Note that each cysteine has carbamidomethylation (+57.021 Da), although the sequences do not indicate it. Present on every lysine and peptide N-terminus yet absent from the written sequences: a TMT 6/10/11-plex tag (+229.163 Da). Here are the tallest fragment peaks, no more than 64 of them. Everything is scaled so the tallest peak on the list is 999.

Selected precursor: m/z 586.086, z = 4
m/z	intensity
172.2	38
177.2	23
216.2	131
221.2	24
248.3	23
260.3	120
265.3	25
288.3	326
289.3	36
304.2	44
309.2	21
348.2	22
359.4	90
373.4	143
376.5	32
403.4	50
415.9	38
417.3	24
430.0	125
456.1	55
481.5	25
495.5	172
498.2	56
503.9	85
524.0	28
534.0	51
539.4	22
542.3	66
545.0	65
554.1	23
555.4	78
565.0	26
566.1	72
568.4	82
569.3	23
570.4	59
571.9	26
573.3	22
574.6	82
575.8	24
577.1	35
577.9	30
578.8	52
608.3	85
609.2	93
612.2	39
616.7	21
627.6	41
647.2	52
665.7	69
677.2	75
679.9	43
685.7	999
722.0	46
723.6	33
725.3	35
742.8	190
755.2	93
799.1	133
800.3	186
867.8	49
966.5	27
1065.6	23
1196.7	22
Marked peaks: [(288.3, "y2 +IR"), (403.4, "y3 +D"), (627.6, "y10^2"), (677.2, "y11^2 +V"), (742.8, "y12^2 +M"), (799.1, "y13^2 +L"), (608.3, "b3 +QHL"), (373.4, "b4^2 +H"), (430.0, "b5^2 +L"), (609.2, "b8^2 +MVQ"), (665.7, "b9^2 +L"), (722.0, "b10^2 +L"), (800.3, "b11^2 +R"), (685.7, "b15^3")]
Putative peptide: QHLHLMVQLLRPQDDIR - confident, 99%
Backbone bonds with an ion: 11 of 16 | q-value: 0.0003 | Protein's organism: Homo sapiens | Precursor neutral mass: 2340.315 Da | Order taken from the database: Q1-L3, P12-D14, I16-R17

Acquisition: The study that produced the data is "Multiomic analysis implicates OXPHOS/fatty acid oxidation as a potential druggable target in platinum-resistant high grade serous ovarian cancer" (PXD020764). Biological source: Homo sapiens. Sample conditions: material: cells; health: high grade serous ovarian cancer; extract: acetyl-lysine peptide enrichment (acetylome); multiplexed conditions: cell line pairs (platinum-sensitive and resistant), carboplatin 8 h, 24 h or vehicle, plus bridge channel. Enzyme used for proteolysis: trypsin. Mass spectrometer Orbitrap Fusion, fragmentation CID. Fragments were measured at unit resolution, so match them within 0.5 m/z.